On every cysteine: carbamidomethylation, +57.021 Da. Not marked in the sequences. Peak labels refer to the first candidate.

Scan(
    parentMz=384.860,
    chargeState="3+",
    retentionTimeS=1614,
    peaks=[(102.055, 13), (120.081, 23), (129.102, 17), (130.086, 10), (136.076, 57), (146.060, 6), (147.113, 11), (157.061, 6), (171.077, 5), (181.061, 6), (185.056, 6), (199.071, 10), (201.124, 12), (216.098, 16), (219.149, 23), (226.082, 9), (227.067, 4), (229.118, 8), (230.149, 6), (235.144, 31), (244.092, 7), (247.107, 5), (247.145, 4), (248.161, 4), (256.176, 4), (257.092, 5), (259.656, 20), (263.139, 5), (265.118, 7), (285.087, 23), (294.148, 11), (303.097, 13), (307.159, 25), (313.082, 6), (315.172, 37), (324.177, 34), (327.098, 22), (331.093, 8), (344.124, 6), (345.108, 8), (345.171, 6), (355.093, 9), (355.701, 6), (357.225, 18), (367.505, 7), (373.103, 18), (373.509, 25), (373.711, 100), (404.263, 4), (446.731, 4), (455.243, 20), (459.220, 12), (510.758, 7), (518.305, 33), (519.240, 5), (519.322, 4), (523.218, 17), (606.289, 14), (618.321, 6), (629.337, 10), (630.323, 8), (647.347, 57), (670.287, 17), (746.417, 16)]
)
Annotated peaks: 373.711 is y6^2+ | 136.076 is imm. Y | 647.347 is y5 | 315.172 is y5-H2O^2+ | 324.177 is y5^2+ | 518.305 is y4 | 235.144 is int. YV-CO | 259.656 is y4^2+ | 455.243 is y7^2+ | 129.102 is y1-H2O | 216.098 is a2 | 746.417 is y6 | 102.055 is imm. E | 201.124 is int. VE-CO | 147.113 is y1 | 130.086 is y1-NH3 | 629.337 is y5-H2O | 226.082 is b2-H2O | 229.118 is int. VE | 630.323 is y5-NH3 | 244.092 is b2 | 510.758 is y8-H2O^2+ | 230.149 is y2-H2O | 263.139 is int. YV | 227.067 is b2-NH3 | 446.731 is y7-NH3^2+ | 404.263 is y3 | 248.161 is y2
Top candidate: NEYVENRTK (confidence 99%)
PTMs: none
Calculated mass: 1151.5571 Da
Matched intensity: 59%
Bonds covered: 7 of 8
Observed mass: 1151.558 Da

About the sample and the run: Species: Homo sapiens. Experimental condition: material: colorectal tissue, microdissected cells (FFPE); clinical group: adenoma. The protein sample was treated with trypsin for digestion. The data were collected using HCD fragmentation.